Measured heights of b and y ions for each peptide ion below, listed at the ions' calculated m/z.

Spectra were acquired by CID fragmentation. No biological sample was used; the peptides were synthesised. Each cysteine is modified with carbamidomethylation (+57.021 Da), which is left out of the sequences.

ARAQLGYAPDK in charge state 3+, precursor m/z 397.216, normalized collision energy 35
(131.574 1) y2^2
(147.113 1) y1
(150.095 1) b3^2
(180.100 2) y3^2
(214.124 7) b4^2
(215.618 13) y4^2
(228.146 3) b2
(262.140 22) y2
(270.666 43) b5^2
(297.150 42) y5^2
(299.177 100) b6^2
(299.183 100) b3
(325.661 53) y6^2
(359.193 60) y3
(380.709 73) b7^2
(382.203 21) y7^2
(416.227 55) b8^2
(427.241 45) b4
(430.230 71) y4
(446.232 1) y8^2
(464.754 1) b9^2
(481.751 6) y9^2
(522.267 2) b10^2
(540.325 34) b5
(593.293 99) y5
(597.347 24) b6
(650.314 79) y6
(760.410 6) b7
(763.398 6) y7
(831.447 1) b8

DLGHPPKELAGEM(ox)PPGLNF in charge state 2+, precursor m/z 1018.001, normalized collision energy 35
(286.140 1) b3
(393.213 1) y3
(423.199 17) b4
(450.235 1) y4
(494.267 1) b9^2
(520.251 1) b5
(547.287 9) y5
(558.296 1) b11^2
(617.304 1) b6
(622.817 1) b12^2
(644.340 100) y6
(696.335 1) b13^2
(744.861 4) b14^2
(745.399 4) b7
(758.379 1) y14^2
(791.376 12) y7
(793.388 3) b15^2
(806.906 30) y15^2
(874.442 2) b8
(875.435 5) y16^2
(878.440 38) b17^2
(903.946 19) y17^2
(920.418 2) y8
(935.462 26) b18^2
(960.488 31) y18^2
(977.440 27) y9
(987.526 14) b9
(1048.477 4) y10
(1058.563 14) b10
(1115.584 3) b11
(1161.561 2) y11
(1244.627 24) b12
(1290.604 1) y12
(1391.662 71) b13
(1418.698 1) y13
(1488.715 4) b14
(1515.751 3) y14
(1585.768 1) b15
(1612.804 33) y15
(1642.789 1) b16
(1749.863 1) y16
(1755.873 1) b17
(1806.884 1) y17

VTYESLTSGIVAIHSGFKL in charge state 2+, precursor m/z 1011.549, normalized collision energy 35
(364.187 2) b3
(407.265 4) y3
(464.287 11) y4
(486.287 1) y9^2
(493.229 5) b4
(551.319 35) y5
(571.340 7) y11^2
(580.261 4) b5
(665.380 9) y13^2
(688.378 80) y6
(693.345 16) b6
(736.393 10) b14^2
(765.438 21) y15^2
(779.909 10) b15^2
(794.393 9) b7
(801.462 45) y7
(808.420 13) b16^2
(872.499 100) y8
(881.425 36) b8
(881.954 36) b17^2
(911.491 50) y17^2
(938.447 24) b9
(946.002 27) b18^2
(962.015 18) y18^2
(971.567 89) y9
(1051.531 20) b10
(1084.651 15) y10
(1141.673 61) y11
(1150.599 9) b11
(1221.636 12) b12
(1228.705 50) y12
(1329.753 49) y13
(1334.720 12) b13
(1442.837 13) y14
(1471.779 28) b14
(1529.869 14) y15
(1558.811 12) b15
(1615.833 8) b16
(1762.901 14) b17
(1821.974 1) y17

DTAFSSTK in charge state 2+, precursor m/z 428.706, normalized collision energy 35
(147.113 6) y1
(217.082 33) b2
(248.160 2) y2
(285.150 1) y5^2
(288.119 12) b3
(320.669 3) y6^2
(335.193 5) y3
(371.193 54) y7^2
(422.225 24) y4
(435.187 3) b4
(522.219 5) b5
(569.293 64) y5
(609.251 2) b6
(640.330 100) y6
(710.299 12) b7
(741.378 1) y7

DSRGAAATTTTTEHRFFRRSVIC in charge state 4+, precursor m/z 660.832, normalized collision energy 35
(203.066 1) b2
(208.598 1) b4^2
(244.117 1) b5^2
(264.150 1) y6^3
(292.133 1) y2
(313.173 1) y7^3
(315.154 1) b7^2
(317.671 1) y5^2
(359.167 1) b3
(362.196 1) y8^3
(365.678 1) b8^2
(391.201 1) y3
(414.229 1) y9^3
(416.189 1) b4
(416.201 1) b9^2
(466.725 1) b10^2
(467.552 1) b14^3
(469.255 1) y7^2
(478.233 1) y4
(487.226 1) b5
(502.930 1) y11^3
(517.249 1) b11^2
(519.585 1) b15^3
(536.612 1) y12^3
(542.790 1) y8^2
(558.263 2) b6
(570.295 1) y13^3
(603.977 3) y14^3
(629.300 4) b7
(632.294 100) b13^2
(634.334 5) y5
(669.665 1) b18^3
(671.343 1) y16^3
(689.370 2) y10^2
(695.022 2) y17^3
(700.824 1) b14^2
(718.701 2) y18^3
(721.698 1) b19^3
(730.348 2) b8
(742.380 2) y19^3
(750.709 1) b20^3
(753.891 1) y11^2
(778.874 1) b15^2
(783.732 1) b21^3
(804.415 2) y12^2
(813.421 1) y21^3
(821.426 1) b22^3
(831.396 1) b9
(842.431 1) y22^3
(852.408 1) b16^2
(854.939 3) y13^2
(905.462 3) y14^2
(925.943 1) b17^2
(932.443 1) b10
(937.504 1) y7
(955.986 1) y15^2
(1006.510 1) y16^2
(1033.491 1) b11
(1077.547 1) y18^2
(1084.572 1) y8
(1113.066 1) y19^2
(1125.560 1) b20^2
(1134.539 1) b12
(1141.577 1) y20^2
(1219.627 1) y21^2
(1263.581 1) b13
(1400.640 1) b14
(1506.775 1) y11
(1556.741 1) b15

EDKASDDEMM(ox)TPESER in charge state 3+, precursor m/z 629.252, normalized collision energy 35
(187.090 1) b3^2
(245.077 1) b2
(266.124 1) b5^2
(304.162 2) y2
(309.148 5) y5^2
(323.638 1) b6^2
(359.672 2) y6^2
(373.172 1) b3
(381.151 1) b7^2
(391.194 2) y3
(433.190 4) y7^2
(444.209 1) b4
(445.672 1) b8^2
(498.710 4) y8^2
(511.193 1) b9^2
(520.236 3) y4
(531.241 1) b5
(563.231 1) y9^2
(584.710 6) b10^2
(617.289 100) y5
(620.745 22) y10^2
(635.234 1) b11^2
(646.268 1) b6
(678.258 2) y11^2
(683.760 2) b12^2
(718.337 9) y6
(721.774 1) y12^2
(748.282 2) b13^2
(757.293 1) y13^2
(761.295 1) b7
(791.798 1) b14^2
(821.340 1) y14^2
(856.319 2) b15^2
(865.372 4) y7
(890.337 4) b8
(996.412 1) y8
(1021.378 3) b9
(1125.455 1) y9
(1168.413 1) b10
(1269.461 1) b11

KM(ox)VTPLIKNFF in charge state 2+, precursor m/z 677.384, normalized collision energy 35
(276.138 4) b2
(287.157 1) b5^2
(313.155 10) y2
(375.206 6) b3
(391.234 2) y6^2
(400.241 2) b7^2
(427.198 9) y3
(439.760 1) y7^2
(464.288 2) b8^2
(476.254 33) b4
(490.284 2) y8^2
(521.310 22) b9^2
(555.293 56) y4
(573.307 1) b5
(594.844 68) b10^2
(613.336 7) y10^2
(668.377 75) y5
(686.391 13) b6
(781.461 8) y6
(799.475 100) b7
(878.513 75) y7
(927.570 52) b8
(979.561 20) y8
(1041.613 3) b9
(1078.630 17) y9
(1188.681 1) b10
(1225.665 29) y10

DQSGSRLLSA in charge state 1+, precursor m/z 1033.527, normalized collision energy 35
(331.125 1) b3
(388.146 1) b4
(403.255 1) y4
(475.178 1) b5
(559.356 1) y5
(631.279 3) b6
(646.388 1) y6
(703.410 2) y7
(744.363 1) b7
(790.442 2) y8
(857.448 2) b8
(918.500 100) y9
(944.480 9) b9

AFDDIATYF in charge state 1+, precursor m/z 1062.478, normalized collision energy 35
(329.150 1) y2
(334.140 1) b3
(430.197 1) y3
(449.167 4) b4
(501.234 3) y4
(562.251 8) b5
(614.318 1) y5
(633.288 14) b6
(729.345 1) y6
(734.336 22) b7
(844.372 1) y7
(897.399 100) b8

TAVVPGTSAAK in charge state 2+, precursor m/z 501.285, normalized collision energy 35
(147.113 1) y1
(173.092 10) b2
(218.150 1) y2
(239.137 1) y5^2
(267.648 1) y6^2
(272.160 31) b3
(289.187 1) y3
(316.174 7) y7^2
(365.708 1) y8^2
(371.229 43) b4
(376.219 1) y4
(415.243 5) y9^2
(450.761 1) y10^2
(468.282 1) b5
(477.267 1) y5
(525.303 1) b6
(534.288 2) y6
(626.351 1) b7
(631.341 100) y7
(713.383 1) b8
(730.409 32) y8
(784.420 1) b9
(829.478 32) y9
(855.457 1) b10
(900.515 1) y10

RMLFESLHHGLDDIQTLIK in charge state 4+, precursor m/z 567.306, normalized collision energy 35
(187.144 1) y3^2
(201.120 2) b3^2
(237.668 1) y4^2
(260.197 5) y2
(274.654 1) b4^2
(288.149 1) b2
(301.697 3) y5^2
(339.176 2) b5^2
(358.239 5) y6^2
(373.281 5) y3
(382.692 1) b6^2
(384.531 1) b9^3
(401.233 8) b3
(403.538 2) b10^3
(415.753 1) y7^2
(439.234 3) b7^2
(441.233 8) b11^3
(463.921 1) y12^3
(473.266 1) y8^2
(474.329 34) y4
(479.575 36) b12^3
(501.616 2) y13^3
(507.763 3) b8^2
(517.917 100) b13^3
(530.626 11) y14^3
(548.301 12) b4
(555.612 16) b14^3
(558.319 19) y10^2
(573.641 1) y15^3
(576.293 4) b9^2
(598.298 21) b15^3
(602.387 56) y5
(604.803 8) b10^2
(622.663 1) y16^3
(626.848 11) y11^2
(631.981 5) b16^3
(660.358 2) y17^3
(661.345 8) b11^2
(669.675 6) b17^3
(677.344 7) b5
(695.378 10) y12^2
(704.038 1) y18^3
(707.370 4) b18^3
(715.471 8) y6
(718.859 15) b12^2
(751.920 4) y13^2
(764.376 3) b6
(776.372 92) b13^2
(795.436 16) y14^2
(830.498 8) y7
(832.914 28) b14^2
(859.957 4) y15^2
(877.460 1) b7
(945.525 8) y8
(947.467 3) b16^2
(990.033 1) y17^2
(1004.009 6) b17^2
(1014.519 1) b8
(1055.554 1) y18^2
(1058.609 1) y9
(1115.631 1) y10
(1151.578 1) b9
(1252.690 1) y11
(1389.749 1) y12

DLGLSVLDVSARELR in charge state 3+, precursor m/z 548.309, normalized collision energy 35
(175.119 1) y1
(209.126 1) y3^2
(229.118 14) b2
(286.140 13) b3
(287.177 2) y4^2
(288.203 1) y2
(322.696 1) y5^2
(366.212 1) y6^2
(399.224 14) b4
(415.746 2) y7^2
(417.246 1) y3
(473.259 6) y8^2
(486.256 4) b5
(529.801 21) y9^2
(573.347 1) y4
(579.336 19) y10^2
(585.324 2) b6
(613.841 1) b12^2
(622.852 100) y11^2
(644.384 2) y5
(679.394 14) y12^2
(731.416 1) y6
(764.446 1) y14^2
(813.435 1) b8
(912.504 1) b9
(999.536 1) b10
(1070.573 1) b11

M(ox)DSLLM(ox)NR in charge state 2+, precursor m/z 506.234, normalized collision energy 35
(175.119 5) y1
(263.070 64) b2
(275.144 2) y4^2
(289.162 36) y2
(331.686 1) y5^2
(350.102 24) b3
(375.202 3) y6^2
(432.716 1) y7^2
(436.197 76) y3
(463.186 18) b4
(549.281 100) y4
(576.270 25) b5
(662.365 55) y5
(723.305 12) b6
(749.397 81) y6
(837.348 4) b7
(864.424 10) y7

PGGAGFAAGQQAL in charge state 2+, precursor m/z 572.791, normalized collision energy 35
(203.139 8) y2
(212.103 2) b3
(283.140 5) b4
(331.198 14) y3
(340.162 4) b5
(459.256 11) y4
(487.230 45) b6
(516.278 63) y5
(558.267 42) b7
(587.315 32) y6
(629.304 100) b8
(658.352 41) y7
(686.326 12) b9
(805.420 4) y8
(814.384 27) b10
(862.442 10) y9
(933.479 3) y10
(942.443 35) b11
(990.500 1) y11
(1013.480 21) b12
(1047.522 1) y12